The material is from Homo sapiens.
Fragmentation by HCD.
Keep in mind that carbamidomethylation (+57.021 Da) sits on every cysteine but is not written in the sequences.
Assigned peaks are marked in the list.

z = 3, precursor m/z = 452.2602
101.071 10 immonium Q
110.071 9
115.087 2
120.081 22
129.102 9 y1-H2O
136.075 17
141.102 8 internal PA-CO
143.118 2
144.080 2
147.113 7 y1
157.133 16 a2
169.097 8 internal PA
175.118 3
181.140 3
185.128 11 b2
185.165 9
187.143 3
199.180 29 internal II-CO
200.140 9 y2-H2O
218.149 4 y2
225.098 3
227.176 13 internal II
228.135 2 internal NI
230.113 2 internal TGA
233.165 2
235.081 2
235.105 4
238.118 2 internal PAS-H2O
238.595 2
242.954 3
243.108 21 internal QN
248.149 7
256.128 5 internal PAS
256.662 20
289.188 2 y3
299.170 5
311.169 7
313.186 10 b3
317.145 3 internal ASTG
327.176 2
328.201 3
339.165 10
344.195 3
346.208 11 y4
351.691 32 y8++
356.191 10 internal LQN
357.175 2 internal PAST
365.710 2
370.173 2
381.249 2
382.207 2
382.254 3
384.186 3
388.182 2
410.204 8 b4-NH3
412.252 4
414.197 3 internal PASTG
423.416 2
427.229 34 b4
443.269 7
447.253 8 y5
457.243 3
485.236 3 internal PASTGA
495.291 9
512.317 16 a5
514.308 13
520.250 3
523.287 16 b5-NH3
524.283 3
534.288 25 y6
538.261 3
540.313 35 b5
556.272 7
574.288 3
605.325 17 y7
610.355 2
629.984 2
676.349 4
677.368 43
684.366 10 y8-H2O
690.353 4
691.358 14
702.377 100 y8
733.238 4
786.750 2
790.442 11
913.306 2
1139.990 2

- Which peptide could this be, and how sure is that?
  ALQNIIPASTGAAK, probability 99%

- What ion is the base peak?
  At m/z 702.377: y8, corresponding to the last 8 residues (PASTGAAK), charge 1+.

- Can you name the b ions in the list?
  b2, b3, b4 and b5.

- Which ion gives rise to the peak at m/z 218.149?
  mz=218.149; ion=y2; description=the last 2 residues (AK), charge 1+